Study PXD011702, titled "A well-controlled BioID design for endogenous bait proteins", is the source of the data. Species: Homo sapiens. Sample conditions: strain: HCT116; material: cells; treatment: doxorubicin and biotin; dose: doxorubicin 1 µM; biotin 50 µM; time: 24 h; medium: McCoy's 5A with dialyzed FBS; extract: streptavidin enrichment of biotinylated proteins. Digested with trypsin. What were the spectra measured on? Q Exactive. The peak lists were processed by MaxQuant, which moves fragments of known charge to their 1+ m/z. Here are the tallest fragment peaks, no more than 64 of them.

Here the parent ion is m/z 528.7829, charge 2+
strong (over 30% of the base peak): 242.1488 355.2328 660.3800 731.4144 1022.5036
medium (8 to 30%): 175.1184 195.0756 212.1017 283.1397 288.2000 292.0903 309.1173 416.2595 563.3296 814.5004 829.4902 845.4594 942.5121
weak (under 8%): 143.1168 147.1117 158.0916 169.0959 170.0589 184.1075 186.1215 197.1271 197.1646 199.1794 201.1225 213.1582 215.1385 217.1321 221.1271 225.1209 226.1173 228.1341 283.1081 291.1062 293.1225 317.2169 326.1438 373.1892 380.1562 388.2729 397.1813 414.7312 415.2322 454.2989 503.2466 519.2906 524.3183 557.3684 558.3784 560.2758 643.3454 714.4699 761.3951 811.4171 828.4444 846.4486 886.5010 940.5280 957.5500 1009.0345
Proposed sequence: NPNAPFQIR
Chance of being right: 0.99
Intensity explained: 61% | Bond coverage: 8 of 8 | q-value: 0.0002 | Species: Homo sapiens
Marked peaks:
m/z 158.09: y1-NH3
m/z 169.10: internal AP
m/z 175.12: y1
m/z 184.11: a2
m/z 195.08: b2-NH3
m/z 212.10: b2
m/z 242.15: internal QI
m/z 283.14: internal PNA
m/z 288.20: y2
m/z 309.12: b3-NH3
m/z 326.14: b3
m/z 380.16: b4-NH3
m/z 397.18: b4
m/z 416.26: y3
m/z 563.33: y4
m/z 660.38: y5
m/z 731.41: y6
m/z 845.46: y7
m/z 942.51: y8